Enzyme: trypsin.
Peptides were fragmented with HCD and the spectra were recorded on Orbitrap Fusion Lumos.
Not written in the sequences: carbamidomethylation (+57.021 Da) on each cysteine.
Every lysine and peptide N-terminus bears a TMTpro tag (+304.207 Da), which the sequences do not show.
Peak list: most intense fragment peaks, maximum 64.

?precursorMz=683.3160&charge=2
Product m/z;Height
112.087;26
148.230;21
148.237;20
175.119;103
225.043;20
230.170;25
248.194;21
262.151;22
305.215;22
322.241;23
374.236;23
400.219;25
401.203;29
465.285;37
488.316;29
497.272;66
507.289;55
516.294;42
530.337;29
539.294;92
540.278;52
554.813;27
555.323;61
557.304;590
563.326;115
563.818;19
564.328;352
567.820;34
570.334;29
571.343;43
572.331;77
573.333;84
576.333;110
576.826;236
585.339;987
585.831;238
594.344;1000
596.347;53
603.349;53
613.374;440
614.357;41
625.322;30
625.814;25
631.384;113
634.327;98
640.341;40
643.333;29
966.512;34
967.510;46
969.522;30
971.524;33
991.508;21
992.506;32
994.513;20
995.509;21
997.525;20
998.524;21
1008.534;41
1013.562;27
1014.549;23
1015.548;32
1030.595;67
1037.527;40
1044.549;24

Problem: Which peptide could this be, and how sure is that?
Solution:
1. S(ph)RT(ph)PPTSR (very likely)
2. S(ph)RTPPT(ph)SR (long shot)

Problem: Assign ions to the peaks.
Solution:
- Imm-R-NH3, 112.087
- y1, 175.119
- y2, 262.151
- intact tag, 305.215
- b2-H3PO4, 530.337
- y5-H2O, 539.294
- y5-NH3, 540.278
- y5, 557.304
- parent-H3PO4++, 634.327
- y6-H3PO4, 640.341

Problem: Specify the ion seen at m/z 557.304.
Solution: At m/z 557.304 the ion is y5, which denotes the last 5 residues (PPTSR), charge 1+.

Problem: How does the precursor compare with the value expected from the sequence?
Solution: The computed m/z is 683.3160; the error is therefore -0.1 ppm.

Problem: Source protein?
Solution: Serine/arginine repetitive matrix protein 2 (SRRM2, Q9UQ35), residues 1842 to 1849.